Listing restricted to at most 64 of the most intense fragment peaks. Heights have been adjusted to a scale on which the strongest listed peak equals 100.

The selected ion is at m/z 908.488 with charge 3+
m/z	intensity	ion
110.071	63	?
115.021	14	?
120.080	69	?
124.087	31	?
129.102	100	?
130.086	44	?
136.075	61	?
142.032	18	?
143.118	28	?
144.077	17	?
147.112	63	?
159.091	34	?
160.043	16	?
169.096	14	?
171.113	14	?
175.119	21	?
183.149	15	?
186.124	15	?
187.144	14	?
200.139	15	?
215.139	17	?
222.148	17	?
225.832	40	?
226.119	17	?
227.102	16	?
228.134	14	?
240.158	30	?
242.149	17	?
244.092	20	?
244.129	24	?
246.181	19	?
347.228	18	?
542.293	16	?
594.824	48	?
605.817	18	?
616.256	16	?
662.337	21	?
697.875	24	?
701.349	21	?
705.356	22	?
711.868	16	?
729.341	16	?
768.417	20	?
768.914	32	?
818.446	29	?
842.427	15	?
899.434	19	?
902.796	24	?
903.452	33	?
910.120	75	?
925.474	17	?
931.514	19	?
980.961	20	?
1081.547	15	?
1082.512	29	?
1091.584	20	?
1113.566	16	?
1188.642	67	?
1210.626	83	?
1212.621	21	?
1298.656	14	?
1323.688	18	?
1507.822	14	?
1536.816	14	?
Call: unassigned

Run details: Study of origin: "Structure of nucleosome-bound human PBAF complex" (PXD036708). The sample comes from Homo sapiens. Experimental condition: strain: Expi293F; material: purified recombinant PBAF complex bound to acetylated nucleosome; treatment: DSS cross-linking with ADP-BeF3. enzyme=trypsin. The peptide ions were fragmented by HCD; the mass spectrometer was Q Exactive.